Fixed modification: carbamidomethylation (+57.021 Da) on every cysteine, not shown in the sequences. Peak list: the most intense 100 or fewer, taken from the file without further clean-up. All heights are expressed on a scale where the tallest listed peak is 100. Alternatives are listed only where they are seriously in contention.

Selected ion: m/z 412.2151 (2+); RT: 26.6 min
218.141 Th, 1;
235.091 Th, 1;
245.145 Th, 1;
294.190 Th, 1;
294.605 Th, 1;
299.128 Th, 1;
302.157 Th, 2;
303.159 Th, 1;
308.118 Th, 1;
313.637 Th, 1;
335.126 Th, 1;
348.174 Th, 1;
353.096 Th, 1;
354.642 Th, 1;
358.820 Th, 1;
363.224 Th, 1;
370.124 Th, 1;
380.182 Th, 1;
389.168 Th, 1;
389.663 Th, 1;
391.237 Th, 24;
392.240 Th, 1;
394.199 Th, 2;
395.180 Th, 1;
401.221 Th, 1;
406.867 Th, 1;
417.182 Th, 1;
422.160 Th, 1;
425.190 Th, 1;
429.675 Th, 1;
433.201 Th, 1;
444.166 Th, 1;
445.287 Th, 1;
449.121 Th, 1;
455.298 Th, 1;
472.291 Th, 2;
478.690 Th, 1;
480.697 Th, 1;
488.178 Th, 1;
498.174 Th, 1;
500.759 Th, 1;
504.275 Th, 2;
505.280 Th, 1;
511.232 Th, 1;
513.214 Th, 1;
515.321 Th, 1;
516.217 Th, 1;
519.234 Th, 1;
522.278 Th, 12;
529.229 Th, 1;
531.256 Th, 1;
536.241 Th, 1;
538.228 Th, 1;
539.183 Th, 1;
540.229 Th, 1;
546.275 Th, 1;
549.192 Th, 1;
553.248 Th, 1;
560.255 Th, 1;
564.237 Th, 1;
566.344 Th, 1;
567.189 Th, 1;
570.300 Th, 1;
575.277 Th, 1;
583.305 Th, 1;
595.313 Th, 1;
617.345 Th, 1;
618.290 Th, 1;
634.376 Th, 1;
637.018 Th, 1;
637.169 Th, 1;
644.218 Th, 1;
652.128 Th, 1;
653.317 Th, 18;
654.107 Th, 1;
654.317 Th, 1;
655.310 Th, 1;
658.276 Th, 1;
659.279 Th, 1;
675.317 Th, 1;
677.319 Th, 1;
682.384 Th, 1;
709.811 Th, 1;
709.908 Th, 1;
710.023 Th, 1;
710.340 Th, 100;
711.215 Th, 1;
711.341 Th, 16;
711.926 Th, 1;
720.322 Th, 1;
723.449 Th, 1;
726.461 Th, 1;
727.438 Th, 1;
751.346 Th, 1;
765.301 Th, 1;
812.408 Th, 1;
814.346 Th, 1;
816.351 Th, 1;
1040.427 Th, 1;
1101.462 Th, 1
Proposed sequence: LGMMPFK
Chance of being right: 0.99
PTMs: none | Elemental formula: C38H62N8O8S2 | Error: +3.0 ppm | Explained intensity: 74% | Bonds covered: 5 of 6 | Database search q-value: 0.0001 | Protein: PLANT CADMIUM RESISTANCE 3 protein (AM587_10014903, W2JK00) | Species: Phytophthora nicotianae | Order not fixed by the main ion series: P5-F6
Fragment matches: 391.24 y3+; 522.28 y4+; 653.32 y5+; 710.34 y6+; 302.16 b3+; 433.20 b4+; 677.32 b6+; 303.16 b3+ 13C; 392.24 y3+ 13C; 654.32 y5+ 13C; 711.34 y6+ 13C

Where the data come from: Species: Phytophthora nicotianae. Protease for the digest: trypsin. Spectra were acquired on timsTOF Pro.